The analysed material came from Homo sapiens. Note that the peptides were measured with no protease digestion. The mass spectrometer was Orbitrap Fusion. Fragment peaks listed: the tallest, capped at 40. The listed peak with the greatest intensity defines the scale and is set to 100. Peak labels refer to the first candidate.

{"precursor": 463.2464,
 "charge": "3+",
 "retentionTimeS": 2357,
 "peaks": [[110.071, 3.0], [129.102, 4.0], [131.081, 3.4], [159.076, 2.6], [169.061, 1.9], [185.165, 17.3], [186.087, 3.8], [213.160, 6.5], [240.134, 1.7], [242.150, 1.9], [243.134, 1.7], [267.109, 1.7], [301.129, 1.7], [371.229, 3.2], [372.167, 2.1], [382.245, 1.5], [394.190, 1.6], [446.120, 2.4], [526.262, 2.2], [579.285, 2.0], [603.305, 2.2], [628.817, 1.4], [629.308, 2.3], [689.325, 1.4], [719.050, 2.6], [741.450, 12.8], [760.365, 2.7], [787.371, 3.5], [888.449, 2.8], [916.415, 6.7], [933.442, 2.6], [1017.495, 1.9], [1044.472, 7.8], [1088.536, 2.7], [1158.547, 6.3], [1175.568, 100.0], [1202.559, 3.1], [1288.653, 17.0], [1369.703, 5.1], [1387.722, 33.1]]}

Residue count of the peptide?
It contains 12 residues.

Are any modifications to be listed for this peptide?
No modifications to list.

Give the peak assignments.
110.071 is immonium H | 131.081 is int(SA-CO) | 159.076 is int(SA) | 185.165 is a2 | 213.160 is b2 | 242.150 is y2-H2O | 243.134 is y2-NH3 | 267.109 is int(HE) | 301.129 is int(YH) | 371.229 is b4 | 372.167 is y6-NH3++ | 526.262 is y4 | 579.285 is y10-H2O++ | 628.817 is b11++ | 689.325 is y5 | 760.365 is y6 | 888.449 is y7 | 1017.495 is y8 | 1088.536 is y9 | 1158.547 is y10-NH3 | 1175.568 is y10 | 1288.653 is y11 | 1387.722 is p

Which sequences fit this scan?
1. VISAEKAYHEQL: almost certain, 99%

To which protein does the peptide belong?
Tubulin alpha-1A chain (TUBA1A, Q71U36), residues 275 to 286; number of other genes with the same peptide: 5.

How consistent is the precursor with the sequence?
The m/z calculates to 463.2454, so the error is +2.2 ppm.

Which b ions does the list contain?
b2, b4 and b11.

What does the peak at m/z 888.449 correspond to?
Assignment for m/z 888.449: y7, i.e. the last 7 residues (KAYHEQL), charge 1+.